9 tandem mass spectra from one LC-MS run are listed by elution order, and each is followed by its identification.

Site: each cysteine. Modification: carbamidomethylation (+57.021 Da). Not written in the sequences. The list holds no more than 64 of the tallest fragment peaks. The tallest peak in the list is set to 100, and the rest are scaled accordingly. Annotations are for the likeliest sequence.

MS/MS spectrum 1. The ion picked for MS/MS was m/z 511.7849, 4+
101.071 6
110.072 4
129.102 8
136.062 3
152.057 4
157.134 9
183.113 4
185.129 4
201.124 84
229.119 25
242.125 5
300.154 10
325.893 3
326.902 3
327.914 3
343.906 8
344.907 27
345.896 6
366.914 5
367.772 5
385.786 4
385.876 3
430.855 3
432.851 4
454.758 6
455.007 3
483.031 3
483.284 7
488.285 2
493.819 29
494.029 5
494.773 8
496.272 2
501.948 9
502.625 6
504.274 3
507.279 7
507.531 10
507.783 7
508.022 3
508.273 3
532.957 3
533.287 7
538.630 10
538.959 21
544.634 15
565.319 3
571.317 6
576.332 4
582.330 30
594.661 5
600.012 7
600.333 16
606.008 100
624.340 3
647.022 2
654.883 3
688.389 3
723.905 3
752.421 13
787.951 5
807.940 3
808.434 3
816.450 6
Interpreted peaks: 242.13 (y2); 624.34 (y10(2+)); 688.39 (y11(2+)); 723.91 (y12(2+)); 752.42 (y13(2+)); 501.95 (y13(3+)); 816.45 (y14(2+)); 544.63 (y14(3+)); 582.33 (y15(3+)); 606.01 (y16(3+)); 454.76 (y16(4+)); 483.03 (y17(4+)); 229.12 (b2); 300.15 (b3); 807.94 (y14-NH3(2+)); 533.29 (b10-NH3(2+)); 201.12 (a2); 507.28 (prec-H2O(4+)); 507.53 (prec-NH3(4+)); 157.13 (internal LA-CO); 185.13 (internal LA); 101.07 (immonium Q); 110.07 (immonium H); 455.01 (y16(4+) iso1); 483.28 (y17(4+) iso1); 507.78 (prec-NH3(4+) iso1)
Best match: DLALQGAKERAHQQKKHS-(-0.98) (fairly high, 90%)

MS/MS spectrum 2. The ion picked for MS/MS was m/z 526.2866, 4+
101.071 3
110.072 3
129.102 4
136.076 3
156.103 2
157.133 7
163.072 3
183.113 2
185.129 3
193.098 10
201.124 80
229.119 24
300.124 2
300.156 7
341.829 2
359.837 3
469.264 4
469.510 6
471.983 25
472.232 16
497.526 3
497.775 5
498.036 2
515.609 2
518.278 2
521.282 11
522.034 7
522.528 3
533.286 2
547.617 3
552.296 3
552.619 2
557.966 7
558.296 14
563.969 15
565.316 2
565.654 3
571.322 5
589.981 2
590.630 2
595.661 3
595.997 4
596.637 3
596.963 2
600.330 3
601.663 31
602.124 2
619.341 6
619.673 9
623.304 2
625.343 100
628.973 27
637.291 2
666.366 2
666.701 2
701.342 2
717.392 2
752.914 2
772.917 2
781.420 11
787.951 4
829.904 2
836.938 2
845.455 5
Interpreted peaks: 163.07 (y2); 717.39 (y12(2+)); 752.91 (y13(2+)); 781.42 (y14(2+)); 521.28 (y14(3+)); 845.46 (y15(2+)); 563.97 (y15(3+)); 625.34 (y17(3+)); 497.53 (y18(4+)); 229.12 (b2); 300.16 (b3); 666.37 (y6-H2O); 836.94 (y15-NH3(2+)); 533.29 (b10-NH3(2+)); 201.12 (a2); 522.03 (prec-NH3(4+)); 157.13 (internal LA-CO); 185.13 (internal LA); 101.07 (immonium Q); 110.07 (immonium H); 497.78 (y18(4+) iso1)
Best match: DLALQGAKERAHQQKKHSG (fairly high, 90%)

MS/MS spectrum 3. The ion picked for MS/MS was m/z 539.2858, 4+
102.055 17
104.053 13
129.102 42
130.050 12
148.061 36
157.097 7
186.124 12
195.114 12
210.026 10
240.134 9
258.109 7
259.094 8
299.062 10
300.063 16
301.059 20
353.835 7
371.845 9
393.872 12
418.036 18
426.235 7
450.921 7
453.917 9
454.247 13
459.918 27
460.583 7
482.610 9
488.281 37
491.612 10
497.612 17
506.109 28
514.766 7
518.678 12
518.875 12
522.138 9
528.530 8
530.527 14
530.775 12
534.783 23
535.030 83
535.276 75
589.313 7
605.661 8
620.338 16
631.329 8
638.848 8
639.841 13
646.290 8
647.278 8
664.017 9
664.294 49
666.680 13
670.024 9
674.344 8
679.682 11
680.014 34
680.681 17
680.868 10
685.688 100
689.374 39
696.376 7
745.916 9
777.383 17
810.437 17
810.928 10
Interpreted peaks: 148.06 (y1); 664.29 (y5); 777.38 (y6); 666.68 (y16(3+)); 685.69 (y17(3+)); 157.10 (b2); 638.85 (b11(2+)); 426.24 (b11(3+)); 689.37 (b12(2+)); 459.92 (b12(3+)); 745.92 (b13(2+)); 497.61 (b13(3+)); 810.44 (b14(2+)); 130.05 (y1-H2O); 258.11 (y2-H2O); 259.09 (y2-NH3); 646.29 (y5-H2O); 129.10 (a2); 534.78 (prec-H2O(4+)); 535.03 (prec-NH3(4+)); 186.12 (internal GK); 102.06 (immonium E); 104.05 (immonium M); 535.28 (prec-NH3(4+) iso1)
Best match: VGKEKGKYKEETIEKMQE (fairly high, 90%)

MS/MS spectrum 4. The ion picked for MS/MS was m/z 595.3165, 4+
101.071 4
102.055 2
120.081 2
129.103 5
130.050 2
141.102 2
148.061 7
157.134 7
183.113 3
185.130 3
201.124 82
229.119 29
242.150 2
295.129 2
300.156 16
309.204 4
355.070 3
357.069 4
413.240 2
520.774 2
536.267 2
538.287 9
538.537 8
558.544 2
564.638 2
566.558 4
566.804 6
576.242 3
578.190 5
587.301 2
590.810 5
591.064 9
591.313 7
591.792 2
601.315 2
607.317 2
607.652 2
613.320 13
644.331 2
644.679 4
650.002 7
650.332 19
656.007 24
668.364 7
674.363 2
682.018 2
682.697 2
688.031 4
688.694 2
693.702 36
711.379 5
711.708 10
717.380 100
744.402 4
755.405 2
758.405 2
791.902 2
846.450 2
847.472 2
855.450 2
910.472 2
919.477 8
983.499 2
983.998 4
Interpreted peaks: 148.06 (y1); 295.13 (y2); 576.24 (y5); 855.45 (y14(2+)); 919.48 (y16(2+)); 613.32 (y16(3+)); 983.50 (y17(2+)); 656.01 (y17(3+)); 693.70 (y18(3+)); 717.38 (y19(3+)); 538.29 (y19(4+)); 566.56 (y20(4+)); 229.12 (b2); 300.16 (b3); 413.24 (b4); 744.40 (b20(3+)); 130.05 (y1-H2O); 536.27 (y9-NH3(2+)); 910.47 (y16-H2O(2+)); 201.12 (a2); 590.81 (prec-H2O(4+)); 591.06 (prec-NH3(4+)); 157.13 (internal LA-CO); 185.13 (internal LA); 242.15 (internal LQ); 101.07 (immonium Q); 102.06 (immonium E); 120.08 (immonium F); 538.54 (y19(4+) iso1); 566.80 (y20(4+) iso1); 591.31 (prec-NH3(4+) iso1); 984.00 (y17(2+) iso1)
Best match: DLALQGAKERAHQQKKHSGFE (fairly high, 90%)

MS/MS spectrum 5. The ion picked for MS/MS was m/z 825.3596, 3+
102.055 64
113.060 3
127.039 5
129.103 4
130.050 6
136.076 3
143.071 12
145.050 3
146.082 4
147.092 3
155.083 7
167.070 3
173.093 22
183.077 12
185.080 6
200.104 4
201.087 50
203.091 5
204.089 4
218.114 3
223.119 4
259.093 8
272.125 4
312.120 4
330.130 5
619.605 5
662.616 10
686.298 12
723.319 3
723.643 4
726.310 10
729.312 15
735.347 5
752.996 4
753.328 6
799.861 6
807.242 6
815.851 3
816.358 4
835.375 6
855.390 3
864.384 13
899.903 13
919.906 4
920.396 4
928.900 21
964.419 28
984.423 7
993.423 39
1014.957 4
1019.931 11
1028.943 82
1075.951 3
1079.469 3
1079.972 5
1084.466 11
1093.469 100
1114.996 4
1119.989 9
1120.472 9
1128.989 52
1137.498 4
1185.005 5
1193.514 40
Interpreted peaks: 218.11 (y2); 1137.50 (y19(2+)); 201.09 (b2); 835.38 (b14(2+)); 899.90 (b15(2+)); 964.42 (b16(2+)); 1028.94 (b17(2+)); 1093.47 (b18(2+)); 1128.99 (b19(2+)); 1193.51 (b20(2+)); 200.10 (y2-H2O); 1079.97 (y18-H2O(2+)); 183.08 (b2-H2O); 723.32 (b7-NH3); 1019.93 (b17-H2O(2+)); 1084.47 (b18-H2O(2+)); 1119.99 (b19-H2O(2+)); 1120.47 (b19-NH3(2+)); 1185.01 (b20-NH3(2+)); 173.09 (a2); 155.08 (internal PG); 259.09 (internal EE); 312.12 (internal EEA-H2O); 330.13 (internal EEA); 102.06 (immonium E)
Best match: AEPGWQAKREEEEEEEEEAEA-(-0.98) (fairly high, 90%)

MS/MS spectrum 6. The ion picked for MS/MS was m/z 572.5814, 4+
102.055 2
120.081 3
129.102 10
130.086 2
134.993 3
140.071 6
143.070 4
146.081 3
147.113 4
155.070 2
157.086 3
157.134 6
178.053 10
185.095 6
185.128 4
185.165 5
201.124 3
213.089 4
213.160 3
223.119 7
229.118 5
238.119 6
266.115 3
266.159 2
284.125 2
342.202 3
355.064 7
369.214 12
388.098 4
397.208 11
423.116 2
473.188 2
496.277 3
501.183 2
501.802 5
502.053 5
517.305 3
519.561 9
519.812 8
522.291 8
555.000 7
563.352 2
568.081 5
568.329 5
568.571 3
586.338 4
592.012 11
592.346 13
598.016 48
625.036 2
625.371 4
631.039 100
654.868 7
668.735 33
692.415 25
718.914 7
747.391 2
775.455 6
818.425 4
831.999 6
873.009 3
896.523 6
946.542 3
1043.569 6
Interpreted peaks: 147.11 (y1); 517.31 (y4); 747.39 (y6); 818.43 (y7); 1043.57 (y9); 522.29 (y9(2+)); 586.34 (y10(2+)); 654.87 (y11(2+)); 718.91 (y12(2+)); 775.46 (y13(2+)); 832.00 (y14(2+)); 555.00 (y14(3+)); 896.52 (y15(2+)); 598.02 (y15(3+)); 631.04 (y16(3+)); 668.74 (y17(3+)); 501.80 (y17(4+)); 692.42 (y18(3+)); 519.56 (y18(4+)); 213.09 (b2); 284.13 (b3); 397.21 (b4); 496.28 (b5); 129.10 (y1-H2O); 130.09 (y1-NH3); 266.12 (b3-H2O); 185.10 (a2); 369.21 (a4); 568.08 (prec-H2O(4+)); 568.33 (prec-NH3(4+)); 157.13 (internal AL-CO); 185.13 (internal AL); 185.17 (internal LV-CO); 201.12 (internal VE-CO); 213.16 (internal LV); 229.12 (internal VE); 266.16 (internal KH); 342.20 (internal LVE); 102.06 (immonium E); 502.05 (y17(4+) iso1); 519.81 (y18(4+) iso1)
Best match: (-17.03)-QTALVELLKHKPKATEEQLK (high, 99%)

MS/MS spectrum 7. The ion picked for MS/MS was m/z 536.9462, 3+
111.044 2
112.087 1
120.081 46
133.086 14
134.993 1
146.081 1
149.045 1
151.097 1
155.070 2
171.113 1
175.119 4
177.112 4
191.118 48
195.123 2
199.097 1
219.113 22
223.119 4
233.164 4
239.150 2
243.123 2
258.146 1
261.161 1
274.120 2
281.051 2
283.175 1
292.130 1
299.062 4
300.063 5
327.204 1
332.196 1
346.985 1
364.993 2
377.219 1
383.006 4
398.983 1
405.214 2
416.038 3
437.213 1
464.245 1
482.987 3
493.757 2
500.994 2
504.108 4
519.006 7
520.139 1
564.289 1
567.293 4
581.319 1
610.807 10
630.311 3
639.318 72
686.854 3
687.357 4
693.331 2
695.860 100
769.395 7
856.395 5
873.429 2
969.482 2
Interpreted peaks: 175.12 (y1); 581.32 (y4); 873.43 (y6); 437.21 (y6(2+)); 493.76 (y7(2+)); 567.29 (y8(2+)); 610.81 (y9(2+)); 639.32 (y10(2+)); 695.86 (y11(2+)); 464.25 (y11(3+)); 769.40 (y12(2+)); 219.11 (b2); 332.20 (b3); 564.29 (y4-NH3); 693.33 (y5-NH3); 856.40 (y6-NH3); 969.48 (y7-NH3); 630.31 (y10-H2O(2+)); 686.85 (y11-H2O(2+)); 191.12 (a2); 171.11 (internal LG); 233.16 (internal FL-CO); 258.15 (internal LGS); 261.16 (internal FL); 274.12 (internal GSF-H2O); 292.13 (internal GSF); 405.21 (internal FLGS); 112.09 (immonium R-NH3); 120.08 (immonium F); 687.36 (y11-H2O(2+) iso1)
Best match: AFLGSFLYEYSRR (high, 99%)

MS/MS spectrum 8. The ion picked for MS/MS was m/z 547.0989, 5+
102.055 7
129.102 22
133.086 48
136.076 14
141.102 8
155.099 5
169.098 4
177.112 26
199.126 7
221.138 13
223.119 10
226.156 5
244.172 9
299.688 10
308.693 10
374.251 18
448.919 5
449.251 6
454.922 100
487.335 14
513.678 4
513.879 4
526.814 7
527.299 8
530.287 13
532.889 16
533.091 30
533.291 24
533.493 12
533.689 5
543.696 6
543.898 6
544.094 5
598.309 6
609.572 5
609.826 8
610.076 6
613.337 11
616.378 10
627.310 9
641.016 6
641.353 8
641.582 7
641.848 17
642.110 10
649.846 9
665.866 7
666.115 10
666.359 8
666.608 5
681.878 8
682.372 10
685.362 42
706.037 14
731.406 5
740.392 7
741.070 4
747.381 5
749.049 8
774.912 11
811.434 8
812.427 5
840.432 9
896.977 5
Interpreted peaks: 374.25 (y3); 487.34 (y4); 244.17 (y4(2+)); 616.38 (y5); 308.69 (y5(2+)); 731.41 (y6); 681.88 (y11(2+)); 454.92 (y11(3+)); 774.91 (y13(2+)); 840.43 (y14(2+)); 896.98 (y15(2+)); 641.02 (y16(3+)); 812.43 (y21(3+)); 532.89 (y23(5+)); 169.10 (b2); 627.31 (b6); 740.39 (b7); 811.43 (b8); 526.81 (b10(2+)); 685.36 (b13(2+)); 613.34 (b17(3+)); 706.04 (b19(3+)); 749.05 (b20(3+)); 129.10 (y1-H2O); 299.69 (y5-H2O(2+)); 141.10 (a2); 543.70 (prec-NH3(5+)); 226.16 (internal PK); 102.06 (immonium E); 136.08 (immonium Y); 533.09 (y23(5+) iso1); 533.29 (y23(5+) iso2); 533.49 (y23(5+) iso3); 543.90 (prec-NH3(5+) iso1); 544.09 (prec-NH3(5+) iso2); 641.35 (y16(3+) iso1)
Best match: APKSQDLAKIMADIRAQYDELARK (high, 99%)

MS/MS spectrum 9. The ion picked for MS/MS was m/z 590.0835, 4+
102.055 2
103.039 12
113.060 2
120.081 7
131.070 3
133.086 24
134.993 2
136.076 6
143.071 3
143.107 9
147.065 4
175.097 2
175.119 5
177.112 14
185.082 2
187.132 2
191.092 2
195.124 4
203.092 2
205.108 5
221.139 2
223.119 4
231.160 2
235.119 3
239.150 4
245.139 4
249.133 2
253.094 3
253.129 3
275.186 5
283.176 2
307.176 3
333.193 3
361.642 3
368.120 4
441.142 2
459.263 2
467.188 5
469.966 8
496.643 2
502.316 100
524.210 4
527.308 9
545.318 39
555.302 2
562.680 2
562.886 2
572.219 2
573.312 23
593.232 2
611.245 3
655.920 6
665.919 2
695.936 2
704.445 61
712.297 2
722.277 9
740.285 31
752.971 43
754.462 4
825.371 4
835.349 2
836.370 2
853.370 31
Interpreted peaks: 175.12 (y1); 562.89 (y10(2+)); 655.92 (y12(2+)); 704.45 (y13(2+)); 469.97 (y13(3+)); 752.97 (y14(2+)); 502.32 (y14(3+)); 253.09 (b2); 368.12 (b3); 467.19 (b4); 524.21 (b5); 611.25 (b6); 740.29 (b7); 853.37 (b8); 695.94 (y13-NH3(2+)); 593.23 (b6-H2O); 722.28 (b7-H2O); 361.64 (b7-H2O(2+)); 825.37 (a8); 102.06 (immonium E)
Best match: DHDVGSELPPEGVLGALLRVKR (high, 99%)

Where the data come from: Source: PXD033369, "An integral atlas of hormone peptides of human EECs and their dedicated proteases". Material from Homo sapiens was analysed. Enzyme field: none; sample not digested. Source instrument: Orbitrap Exploris 480.